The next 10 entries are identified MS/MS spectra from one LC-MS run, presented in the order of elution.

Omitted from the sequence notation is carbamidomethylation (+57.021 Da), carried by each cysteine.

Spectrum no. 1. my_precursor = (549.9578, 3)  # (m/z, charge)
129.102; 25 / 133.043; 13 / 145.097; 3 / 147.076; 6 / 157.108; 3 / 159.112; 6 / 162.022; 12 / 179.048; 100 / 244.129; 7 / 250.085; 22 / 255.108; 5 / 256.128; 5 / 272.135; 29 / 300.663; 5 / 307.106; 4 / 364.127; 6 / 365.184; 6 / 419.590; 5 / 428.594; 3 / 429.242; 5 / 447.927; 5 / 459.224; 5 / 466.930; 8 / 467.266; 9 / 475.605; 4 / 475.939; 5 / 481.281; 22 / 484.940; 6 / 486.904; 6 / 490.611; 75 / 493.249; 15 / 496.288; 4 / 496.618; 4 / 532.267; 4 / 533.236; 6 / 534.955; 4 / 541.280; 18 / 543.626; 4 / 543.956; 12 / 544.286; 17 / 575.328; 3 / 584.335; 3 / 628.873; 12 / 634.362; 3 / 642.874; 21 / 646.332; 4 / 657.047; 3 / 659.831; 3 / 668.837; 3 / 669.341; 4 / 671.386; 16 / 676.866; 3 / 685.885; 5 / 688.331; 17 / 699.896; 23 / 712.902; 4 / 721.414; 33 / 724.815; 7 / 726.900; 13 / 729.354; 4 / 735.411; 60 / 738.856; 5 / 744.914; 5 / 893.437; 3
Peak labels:
ion	m/z
y1 +C	179.048
y2 +A	250.085
y3 +G	307.106
y4 +G	364.127
b5(2+)	300.663
b6 +E	729.354
b6(2+)	365.184
b11(2+)	642.874
b12(2+) +G	671.386
b13(2+) +G	699.896
b14(2+) +A	735.411
b10-H2O(2+)	584.335
b11-NH3(2+)	634.362
b14-NH3(2+)	726.900
p-H2O(3+)	543.956
p-NH3(3+)	544.286
int. SVG	244.129
immonium C(cam)	133.043
Possible peptides:
1) SRRAEEKIKSVGGAC, very likely, 90%

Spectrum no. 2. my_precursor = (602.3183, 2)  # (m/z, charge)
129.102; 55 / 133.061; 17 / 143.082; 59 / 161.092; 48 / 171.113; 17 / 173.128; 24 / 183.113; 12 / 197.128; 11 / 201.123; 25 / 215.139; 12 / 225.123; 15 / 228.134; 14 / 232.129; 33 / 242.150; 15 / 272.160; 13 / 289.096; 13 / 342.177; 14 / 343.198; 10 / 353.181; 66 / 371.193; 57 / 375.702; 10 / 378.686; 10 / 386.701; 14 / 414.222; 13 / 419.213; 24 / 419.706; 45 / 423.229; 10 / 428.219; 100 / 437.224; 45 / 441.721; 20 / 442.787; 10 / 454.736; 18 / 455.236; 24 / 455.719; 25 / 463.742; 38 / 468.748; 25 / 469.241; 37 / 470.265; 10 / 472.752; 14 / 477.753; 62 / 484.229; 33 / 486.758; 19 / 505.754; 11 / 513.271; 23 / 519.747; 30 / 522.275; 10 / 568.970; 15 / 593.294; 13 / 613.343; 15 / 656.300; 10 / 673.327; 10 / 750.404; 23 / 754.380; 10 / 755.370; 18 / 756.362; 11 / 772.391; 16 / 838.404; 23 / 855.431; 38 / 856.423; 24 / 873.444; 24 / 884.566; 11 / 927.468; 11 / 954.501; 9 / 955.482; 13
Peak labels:
ion	m/z
y2 +AA	161.092
y3 +A	232.129
b6	673.327
b7 +V	772.391
b7(2+)	386.701
b8 +T	873.444
b8(2+)	437.224
b9(2+) +V	486.758
b10(2+) +A	522.275
y2-H2O	143.082
y10-NH3(2+)	472.752
b6-NH3	656.300
b7-H2O	754.380
b7-NH3	755.370
b8-H2O	855.431
b8-NH3	856.423
b8-H2O(2+)	428.219
b9-H2O	954.501
b9-NH3	955.482
b9-H2O(2+)	477.753
b10-H2O(2+)	513.271
int. VAA	242.150
int. TVA	272.160
int. TVAA	343.198
Possible peptides:
1) QNKSTNVTVAAA, very likely, 90%

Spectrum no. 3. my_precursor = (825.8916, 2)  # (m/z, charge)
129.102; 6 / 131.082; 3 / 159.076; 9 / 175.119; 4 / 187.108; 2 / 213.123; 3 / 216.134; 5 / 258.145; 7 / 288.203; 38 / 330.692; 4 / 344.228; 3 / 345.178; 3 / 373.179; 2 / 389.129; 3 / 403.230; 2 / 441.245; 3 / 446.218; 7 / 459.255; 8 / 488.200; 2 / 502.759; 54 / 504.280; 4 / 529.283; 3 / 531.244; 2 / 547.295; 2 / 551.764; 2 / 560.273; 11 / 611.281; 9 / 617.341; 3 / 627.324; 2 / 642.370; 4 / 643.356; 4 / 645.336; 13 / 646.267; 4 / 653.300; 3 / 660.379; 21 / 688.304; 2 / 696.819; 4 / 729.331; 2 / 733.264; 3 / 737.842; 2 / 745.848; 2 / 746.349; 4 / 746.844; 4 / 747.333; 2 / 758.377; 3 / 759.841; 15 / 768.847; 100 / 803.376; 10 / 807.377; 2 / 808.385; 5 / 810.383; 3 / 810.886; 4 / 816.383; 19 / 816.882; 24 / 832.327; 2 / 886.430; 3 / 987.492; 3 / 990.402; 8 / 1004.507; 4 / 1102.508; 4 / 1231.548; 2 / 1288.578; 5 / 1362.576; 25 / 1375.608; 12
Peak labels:
ion	m/z
y2 +RL	288.203
y3 +D	403.230
y4 +T	504.280
y5 +R	660.379
y8 +TQD	1004.507
y8(2+)	502.759
y9(2+) +D	560.273
y11(2+) +GE	653.300
y12(2+) +S	696.819
y13(2+) +V	746.349
b2 +SA	159.076
b3 +V	258.145
b4 +S	345.178
b6 +GE	531.244
b7 +D	646.267
b10 +TQD	990.402
b13 +RTD	1362.576
b14(2+) +R	759.841
y5-H2O	642.370
y5-NH3	643.356
y6-NH3	758.377
y7-NH3	886.430
y8-NH3	987.492
y9-NH3	1102.508
y9-NH3(2+)	551.764
y10-NH3	1231.548
y11-NH3	1288.578
y12-NH3	1375.608
y12-NH3(2+)	688.304
y13-NH3(2+)	737.842
a2	131.082
p-H2O(2+)	816.383
p-NH3(2+)	816.882
int. VS	187.108
int. SGED	389.129
int. RTDR	529.283
y13(2+) 13C	746.844
Possible peptides:
1) SAVSGEDTQDRTDRL as its M+1 isotope, near certain, 99%

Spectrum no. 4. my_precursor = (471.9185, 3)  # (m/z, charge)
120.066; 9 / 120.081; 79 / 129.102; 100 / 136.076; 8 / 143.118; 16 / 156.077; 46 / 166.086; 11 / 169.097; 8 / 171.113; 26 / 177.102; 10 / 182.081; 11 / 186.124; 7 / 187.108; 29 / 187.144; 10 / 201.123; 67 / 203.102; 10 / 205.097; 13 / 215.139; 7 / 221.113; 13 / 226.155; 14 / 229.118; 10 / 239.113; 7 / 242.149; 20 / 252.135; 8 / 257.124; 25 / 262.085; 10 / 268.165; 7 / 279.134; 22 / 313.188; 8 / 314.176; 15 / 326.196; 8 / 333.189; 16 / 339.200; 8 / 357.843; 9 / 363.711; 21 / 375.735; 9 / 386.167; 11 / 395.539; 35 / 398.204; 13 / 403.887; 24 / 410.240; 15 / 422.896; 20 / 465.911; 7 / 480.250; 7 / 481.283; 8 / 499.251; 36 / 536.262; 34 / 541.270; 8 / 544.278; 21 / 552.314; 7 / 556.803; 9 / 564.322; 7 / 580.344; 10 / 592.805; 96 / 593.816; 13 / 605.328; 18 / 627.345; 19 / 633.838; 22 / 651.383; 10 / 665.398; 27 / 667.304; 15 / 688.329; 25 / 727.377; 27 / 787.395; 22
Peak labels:
ion	m/z
y1 +H	156.077
y2 +T	257.124
y3 +E	386.167
y4 +L	499.251
y5 +K	627.345
y5(2+)	314.176
y6(2+) +V	363.711
y9(2+) +KEE	556.803
y10(2+) +P	605.328
y10(3+)	403.887
y11(2+) +G	633.838
y11(3+)	422.896
b2 +FG	205.097
b6	688.329
b7 +V	787.395
y2-H2O	239.113
a2	177.102
p-H2O(3+)	465.911
immonium F	120.081
Possible peptides:
1) FGPKEEVKLETH, near certain, 99%

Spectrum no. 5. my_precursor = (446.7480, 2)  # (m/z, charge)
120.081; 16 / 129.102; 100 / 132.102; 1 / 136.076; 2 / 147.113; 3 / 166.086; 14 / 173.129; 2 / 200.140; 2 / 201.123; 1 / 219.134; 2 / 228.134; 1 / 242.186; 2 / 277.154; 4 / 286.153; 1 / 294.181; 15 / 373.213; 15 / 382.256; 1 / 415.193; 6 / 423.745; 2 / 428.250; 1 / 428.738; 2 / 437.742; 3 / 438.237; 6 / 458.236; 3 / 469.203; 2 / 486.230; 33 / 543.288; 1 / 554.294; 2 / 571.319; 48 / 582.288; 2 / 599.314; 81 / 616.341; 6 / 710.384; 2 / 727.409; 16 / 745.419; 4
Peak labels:
ion	m/z
y1 +F	166.086
y2 +K	294.181
b2 +RE	286.153
b3 +E	415.193
b4 +A	486.230
b5 +I	599.314
b6 +K	727.409
y2-NH3	277.154
b4-NH3	469.203
b5-NH3	582.288
b6-NH3	710.384
a4	458.236
a5	571.319
p-H2O(2+)	437.742
p-NH3(2+)	438.237
int. IK	242.186
immonium F	120.081
Possible peptides:
1) REEAIKF, near certain, 99%

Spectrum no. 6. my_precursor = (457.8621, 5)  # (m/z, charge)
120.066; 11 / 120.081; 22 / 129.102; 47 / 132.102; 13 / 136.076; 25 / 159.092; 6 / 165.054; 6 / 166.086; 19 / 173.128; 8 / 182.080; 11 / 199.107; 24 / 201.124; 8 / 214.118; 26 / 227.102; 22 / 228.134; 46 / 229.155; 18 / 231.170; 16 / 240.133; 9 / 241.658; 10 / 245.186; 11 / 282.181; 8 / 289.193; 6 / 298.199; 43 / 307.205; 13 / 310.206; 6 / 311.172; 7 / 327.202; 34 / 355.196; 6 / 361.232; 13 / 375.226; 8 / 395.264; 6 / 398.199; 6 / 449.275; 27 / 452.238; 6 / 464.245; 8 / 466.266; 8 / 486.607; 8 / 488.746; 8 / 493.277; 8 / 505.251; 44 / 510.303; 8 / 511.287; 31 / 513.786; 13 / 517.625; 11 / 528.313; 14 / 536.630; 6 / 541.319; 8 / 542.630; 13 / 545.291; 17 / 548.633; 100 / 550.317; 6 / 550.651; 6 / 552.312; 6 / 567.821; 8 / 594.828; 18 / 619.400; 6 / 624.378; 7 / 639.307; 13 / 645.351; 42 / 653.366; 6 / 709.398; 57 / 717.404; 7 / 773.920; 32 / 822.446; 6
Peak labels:
ion	m/z
y4	505.251
y6 +VI	717.404
y9(2+) +TRD	545.291
y10(2+) +V	594.828
y11(2+) +T	645.351
y12(2+) +K	709.398
y13(2+) +E	773.920
y14(2+) +P	822.446
y14(3+)	548.633
b5	528.313
b3-NH3	311.172
b4-NH3	398.199
b5-H2O	510.303
b5-NH3	511.287
int. PEK	355.196
immonium W	159.092
Possible peptides:
1) QAKSLLPEKTVTRDVIGSRW as its M+1 isotope, very likely, 90%

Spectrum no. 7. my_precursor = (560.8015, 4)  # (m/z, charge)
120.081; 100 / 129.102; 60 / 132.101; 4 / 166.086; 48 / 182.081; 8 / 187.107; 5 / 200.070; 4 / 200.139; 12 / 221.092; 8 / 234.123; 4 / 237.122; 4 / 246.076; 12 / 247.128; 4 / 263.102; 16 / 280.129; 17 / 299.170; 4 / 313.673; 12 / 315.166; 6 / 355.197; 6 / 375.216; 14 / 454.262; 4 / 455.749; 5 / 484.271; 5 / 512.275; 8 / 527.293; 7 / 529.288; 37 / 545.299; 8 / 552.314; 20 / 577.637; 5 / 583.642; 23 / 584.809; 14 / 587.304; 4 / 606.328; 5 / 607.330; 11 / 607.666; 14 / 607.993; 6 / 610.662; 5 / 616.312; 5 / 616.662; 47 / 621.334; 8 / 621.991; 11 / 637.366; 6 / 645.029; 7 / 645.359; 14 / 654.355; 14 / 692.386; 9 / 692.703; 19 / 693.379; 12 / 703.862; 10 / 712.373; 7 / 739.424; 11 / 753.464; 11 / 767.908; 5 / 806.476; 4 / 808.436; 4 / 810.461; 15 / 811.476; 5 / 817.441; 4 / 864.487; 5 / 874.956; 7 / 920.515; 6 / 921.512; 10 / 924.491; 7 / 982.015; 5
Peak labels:
ion	m/z
y1 +F	166.086
y2 +N	280.129
b3 +RAF	375.216
b5 +PG	529.288
b6(2+) +P	313.673
b7 +L	739.424
b8 +A	810.461
b10(2+) +KD	527.293
b11(2+) +D	584.809
b13(2+) +TH	703.862
b14(2+) +K	767.908
b14(3+)	512.275
b15(2+) +V	817.441
b15(3+)	545.299
b16(2+) +D	874.956
b16(3+)	583.642
b17(2+) +V	924.491
b17(3+)	616.662
b18(3+) +I	654.355
y2-NH3	263.102
b15-H2O(2+)	808.436
int. AK	200.139
int. AKD	315.166
immonium F	120.081
Possible peptides:
1) RAFPGPLAKDDTHKVDVINF, near certain, 99%

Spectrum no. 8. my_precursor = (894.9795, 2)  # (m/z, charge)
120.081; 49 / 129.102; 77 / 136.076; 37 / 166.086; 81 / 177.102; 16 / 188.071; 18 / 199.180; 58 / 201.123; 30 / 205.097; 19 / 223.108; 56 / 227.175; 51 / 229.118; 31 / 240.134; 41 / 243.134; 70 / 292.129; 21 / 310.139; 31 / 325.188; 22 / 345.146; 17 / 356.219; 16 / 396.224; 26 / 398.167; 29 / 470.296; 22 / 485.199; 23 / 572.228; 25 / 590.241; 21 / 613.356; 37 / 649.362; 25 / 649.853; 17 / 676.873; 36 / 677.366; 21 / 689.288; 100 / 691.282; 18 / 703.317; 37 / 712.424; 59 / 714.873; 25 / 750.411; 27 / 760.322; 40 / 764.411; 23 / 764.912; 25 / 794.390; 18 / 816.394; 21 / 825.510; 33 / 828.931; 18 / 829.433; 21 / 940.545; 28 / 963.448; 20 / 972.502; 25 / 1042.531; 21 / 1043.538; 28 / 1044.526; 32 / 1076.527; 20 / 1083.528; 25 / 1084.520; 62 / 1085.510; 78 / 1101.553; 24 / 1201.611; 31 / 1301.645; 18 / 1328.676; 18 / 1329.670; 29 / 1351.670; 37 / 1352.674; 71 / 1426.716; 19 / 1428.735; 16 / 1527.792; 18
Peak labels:
ion	m/z
y8	963.448
y9 +L	1076.527
b2 +LL	227.175
b3 +E	356.219
b5 +KE	613.356
b6 +V	712.424
b7 +L	825.510
b8 +D	940.545
b11(2+) +KND	649.362
b12 +M	1428.735
b12(2+)	714.873
b13 +V	1527.792
b13(2+)	764.411
b14(2+) +E	828.931
y2-H2O	243.134
y14-NH3(2+)	829.433
a2	199.180
int. KEVL	470.296
b13(2+) 13C	764.912
Possible peptides:
1) LLEKEVLDKNDMVEL as its M+1 isotope, near certain, 99%

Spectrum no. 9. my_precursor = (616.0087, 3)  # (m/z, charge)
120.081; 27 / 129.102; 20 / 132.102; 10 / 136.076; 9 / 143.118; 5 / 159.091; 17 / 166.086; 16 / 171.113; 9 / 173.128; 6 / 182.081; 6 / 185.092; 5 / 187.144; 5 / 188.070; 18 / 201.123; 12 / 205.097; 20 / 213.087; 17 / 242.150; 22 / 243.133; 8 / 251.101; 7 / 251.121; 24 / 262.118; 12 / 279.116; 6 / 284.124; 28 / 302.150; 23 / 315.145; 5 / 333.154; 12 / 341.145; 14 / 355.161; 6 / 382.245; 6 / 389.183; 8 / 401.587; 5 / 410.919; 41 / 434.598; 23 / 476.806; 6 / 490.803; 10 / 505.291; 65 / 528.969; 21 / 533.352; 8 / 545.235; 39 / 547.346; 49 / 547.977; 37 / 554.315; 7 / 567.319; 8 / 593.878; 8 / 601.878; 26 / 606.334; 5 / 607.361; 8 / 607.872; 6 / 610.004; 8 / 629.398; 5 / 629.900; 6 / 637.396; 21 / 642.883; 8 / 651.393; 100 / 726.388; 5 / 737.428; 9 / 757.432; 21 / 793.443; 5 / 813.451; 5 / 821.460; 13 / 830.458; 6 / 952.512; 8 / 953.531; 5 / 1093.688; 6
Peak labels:
ion	m/z
y1 +W	205.097
y2 +G	262.118
y3 +A	333.154
y5 +PD	545.235
b9(2+)	490.803
b10 +L	1093.688
b10(2+)	547.346
b12(2+) +HA	651.393
b14(2+) +PD	757.432
b16(2+) +AG	821.460
y3-H2O	315.145
b11-NH3(2+)	607.361
b12-NH3(2+)	642.883
p-H2O(3+)	610.004
int. APD	284.124
int. PDAG	341.145
int. APDA	355.161
immonium W	159.091
Possible peptides:
1) RGVRLVEGILHAPDAGW, very likely, 90%

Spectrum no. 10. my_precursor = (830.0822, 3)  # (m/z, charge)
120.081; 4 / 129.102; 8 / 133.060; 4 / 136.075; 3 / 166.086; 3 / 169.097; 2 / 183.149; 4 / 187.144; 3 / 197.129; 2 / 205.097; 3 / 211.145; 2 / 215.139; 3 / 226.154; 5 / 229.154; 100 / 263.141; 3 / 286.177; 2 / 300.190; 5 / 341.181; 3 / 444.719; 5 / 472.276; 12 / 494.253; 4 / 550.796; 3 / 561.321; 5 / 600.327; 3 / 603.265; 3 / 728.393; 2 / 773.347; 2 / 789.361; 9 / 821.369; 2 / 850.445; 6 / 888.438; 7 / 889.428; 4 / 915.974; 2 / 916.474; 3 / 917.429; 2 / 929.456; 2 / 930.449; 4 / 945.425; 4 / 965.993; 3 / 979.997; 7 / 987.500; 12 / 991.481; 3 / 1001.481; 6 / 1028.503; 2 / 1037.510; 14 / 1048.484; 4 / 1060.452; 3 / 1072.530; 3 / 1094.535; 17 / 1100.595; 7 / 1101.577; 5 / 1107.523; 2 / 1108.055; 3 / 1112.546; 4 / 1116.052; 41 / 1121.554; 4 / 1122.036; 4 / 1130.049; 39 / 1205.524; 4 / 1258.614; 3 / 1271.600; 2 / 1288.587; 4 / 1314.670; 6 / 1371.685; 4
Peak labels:
ion	m/z
y2 +PL	229.154
y3 +A	300.190
y9	1001.481
y10 +A	1072.530
y12 +DT	1288.587
b7	789.361
b8 +V	888.438
b8(2+)	444.719
b9 +V	987.500
b9(2+)	494.253
b10 +L	1100.595
b10(2+)	550.796
b11(2+) +V	600.327
b12 +D	1314.670
b16(2+)	850.445
b17(2+) +M	915.974
b18(2+) +Q	979.997
b19(2+) +D	1037.510
b20(2+) +N	1094.535
b21(2+) +A	1130.049
y2-H2O	211.145
y21-NH3(2+)	1122.036
b19-H2O(2+)	1028.503
int. AP	169.097
int. GF	205.097
immonium F	120.081
b17(2+) 13C	916.474
Possible peptides:
1) ARNQGFDVVLVDTAGRMQDNAPL as its M+1 isotope, near certain, 99%

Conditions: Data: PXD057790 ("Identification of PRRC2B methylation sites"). Taxon: Homo sapiens. The study asks whether arginines in the RG-rich regions of the human RNA-binding protein PRRC2B are methylated. HA-tagged PRRC2B was immunoprecipitated from transfected HEK 293T cells, digested with chymotrypsin and analysed by LC-MS/MS to map methylated arginines. Sample conditions: strain: HEK 293T; extract: chymotrypsin digest. Proteins were subjected to digestion with chymotrypsin. Instrument: Q Exactive, HCD.